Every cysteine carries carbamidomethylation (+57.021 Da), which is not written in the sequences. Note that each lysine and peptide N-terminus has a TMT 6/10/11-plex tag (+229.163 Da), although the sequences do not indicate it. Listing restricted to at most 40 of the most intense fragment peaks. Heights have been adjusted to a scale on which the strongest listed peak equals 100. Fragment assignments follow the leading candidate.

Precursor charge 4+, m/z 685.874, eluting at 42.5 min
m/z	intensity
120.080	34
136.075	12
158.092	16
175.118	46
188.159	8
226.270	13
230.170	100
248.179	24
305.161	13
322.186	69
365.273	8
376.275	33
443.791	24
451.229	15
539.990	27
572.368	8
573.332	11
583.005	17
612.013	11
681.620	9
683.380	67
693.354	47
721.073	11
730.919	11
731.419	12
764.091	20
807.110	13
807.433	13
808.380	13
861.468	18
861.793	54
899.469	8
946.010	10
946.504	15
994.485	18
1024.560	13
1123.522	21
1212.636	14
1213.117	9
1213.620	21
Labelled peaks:
120.080  F immonium
158.092  y(1)-NH3
175.118  y(1)
230.170  cleaved tag
305.161  y(2)-NH3
322.186  y(2)
443.791  b(4) 2+
451.229  y(3)
539.990  b(8) 3+
583.005  b(9) 3+
612.013  b(10) 3+
681.620  prec-NH3 4+
683.380  b(12) 3+
693.354  y(5)
721.073  b(13) 3+
764.091  b(14) 3+
807.110  b(15) 3+
808.380  y(6)
994.485  y(8)
1024.560  b(12) 2+
1123.522  y(9)
Interpretation: AKVEVCKDESVDLEEFR
ID confidence: 99%
Modified residues: only the fixed ones; Chemical formula: C111[13C]12H201N26[15N]3O38S; Monoisotopic mass: 2739.4722 Da; Intensity explained: 67%; Cleavages seen: 10 of 16; Species: Homo sapiens

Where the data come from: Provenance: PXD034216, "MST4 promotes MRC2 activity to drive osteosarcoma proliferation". Species sampled: Homo sapiens. Experimental condition: strain: SaOS-2; material: osteosarcoma cells; tmt mix: MST4 overexpression and empty vector control, three replicates each. Proteins were cut into peptides with trypsin. Data were collected with HCD fragmentation on Orbitrap Fusion.